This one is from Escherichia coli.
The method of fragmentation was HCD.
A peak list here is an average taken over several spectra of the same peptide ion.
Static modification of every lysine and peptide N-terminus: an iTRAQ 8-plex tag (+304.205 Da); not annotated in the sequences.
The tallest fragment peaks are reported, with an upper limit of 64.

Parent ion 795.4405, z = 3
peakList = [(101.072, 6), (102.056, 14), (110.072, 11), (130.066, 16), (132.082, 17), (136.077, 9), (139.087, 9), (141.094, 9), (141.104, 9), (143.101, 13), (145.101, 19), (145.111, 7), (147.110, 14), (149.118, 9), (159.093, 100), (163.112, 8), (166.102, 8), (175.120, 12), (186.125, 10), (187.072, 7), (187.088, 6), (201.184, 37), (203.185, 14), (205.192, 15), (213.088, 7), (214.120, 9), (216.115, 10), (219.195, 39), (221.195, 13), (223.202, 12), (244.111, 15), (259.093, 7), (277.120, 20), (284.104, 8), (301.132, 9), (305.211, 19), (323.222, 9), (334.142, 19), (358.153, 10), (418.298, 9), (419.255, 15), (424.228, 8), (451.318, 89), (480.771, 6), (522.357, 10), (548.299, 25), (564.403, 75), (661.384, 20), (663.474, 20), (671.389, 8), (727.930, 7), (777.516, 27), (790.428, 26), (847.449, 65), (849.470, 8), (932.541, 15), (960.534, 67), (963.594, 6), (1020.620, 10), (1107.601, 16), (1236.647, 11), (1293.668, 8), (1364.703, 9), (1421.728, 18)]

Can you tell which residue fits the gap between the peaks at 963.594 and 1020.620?
They sit 57.026 apart, and that matches glycine (G) (residue mass 57.021).

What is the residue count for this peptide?
Residues: 16.

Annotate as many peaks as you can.
451.318 (y1+), 564.403 (y2+), 663.474 (y3+), 777.516 (y4+), 963.594 (y5+), 1020.620 (y6+), 419.255 (b1+), 548.299 (b2+), 661.384 (b3+), 790.428 (b4+), 847.449 (b5+), 960.534 (b6+), 1107.601 (b7+), 1236.647 (b8+), 1293.668 (b9+), 1364.703 (b10+), 1421.728 (b11+), 932.541 (a6+), 186.125 (internal NV-CO), 187.072 (internal EG), 214.120 (internal NV), 216.115 (internal GW-CO), 244.111 (internal GW), 277.120 (internal FE), 301.132 (internal WN), 334.142 (internal FEG), 358.153 (internal GWN), 102.056 (imm E), 159.093 (imm W), 305.211 (cleaved tag)

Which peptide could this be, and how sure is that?
NELEGIFEGAGWNVIK (confidence 99%)

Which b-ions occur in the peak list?
b1, b2, b3, b4, b5, b6, b7, b8, b9, b10 and b11.